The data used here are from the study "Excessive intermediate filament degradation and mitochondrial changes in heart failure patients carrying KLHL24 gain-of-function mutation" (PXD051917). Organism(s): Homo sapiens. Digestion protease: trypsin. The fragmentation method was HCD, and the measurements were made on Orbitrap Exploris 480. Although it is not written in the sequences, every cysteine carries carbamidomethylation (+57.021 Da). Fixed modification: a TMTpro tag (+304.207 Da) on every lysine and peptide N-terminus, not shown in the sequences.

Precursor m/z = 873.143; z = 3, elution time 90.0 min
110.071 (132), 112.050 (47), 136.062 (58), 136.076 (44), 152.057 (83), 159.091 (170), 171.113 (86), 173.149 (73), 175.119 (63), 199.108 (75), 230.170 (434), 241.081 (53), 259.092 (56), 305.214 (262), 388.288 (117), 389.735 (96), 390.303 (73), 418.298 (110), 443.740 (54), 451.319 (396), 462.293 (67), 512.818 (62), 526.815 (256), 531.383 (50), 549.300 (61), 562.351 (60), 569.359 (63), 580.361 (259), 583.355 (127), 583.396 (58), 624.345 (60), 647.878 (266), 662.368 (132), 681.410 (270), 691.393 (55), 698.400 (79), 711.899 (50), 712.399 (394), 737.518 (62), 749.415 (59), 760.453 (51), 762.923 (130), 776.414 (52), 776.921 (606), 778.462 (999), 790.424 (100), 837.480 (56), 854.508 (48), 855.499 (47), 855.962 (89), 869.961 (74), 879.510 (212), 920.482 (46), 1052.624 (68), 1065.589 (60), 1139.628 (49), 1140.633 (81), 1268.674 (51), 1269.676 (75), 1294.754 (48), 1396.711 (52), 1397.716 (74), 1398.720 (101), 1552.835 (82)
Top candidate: KGEELEEEWTPTEK [99%]
Mods: only the fixed ones; Chemical formula: C98[13C]21H188N20[15N]6O38; Theoretical neutral mass: 2616.4104 Da; Backbone bonds with an ion: 12 of 13; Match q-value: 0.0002; From protein: Adipocyte enhancer-binding protein 1 (AEBP1, Q8IUX7); Protein positions: 369-382; Species: Homo sapiens; Observed mass: 2616.407 Da
Ions assigned:
m/z 159.091: imm(W)
m/z 171.113: internal TP-CO
m/z 199.108: internal TP
m/z 241.081: internal EE-H2O
m/z 259.092: internal EE
m/z 305.214: cleaved tag
m/z 389.735: y4++
m/z 451.319: y1+
m/z 462.293: b3++
m/z 526.815: b4++
m/z 562.351: y2-H2O+
m/z 580.361: y2+
m/z 583.355: b5++
m/z 647.878: b6++
m/z 681.410: y3+
m/z 712.399: b7++
m/z 737.518: b1+
m/z 760.453: y4-H2O+
m/z 776.921: b8++
m/z 778.462: y4+
m/z 869.961: b9++
m/z 879.510: y5+
m/z 920.482: b10++
m/z 1052.624: b4+
m/z 1065.589: y6+
m/z 1294.754: b6+
m/z 1552.835: b8+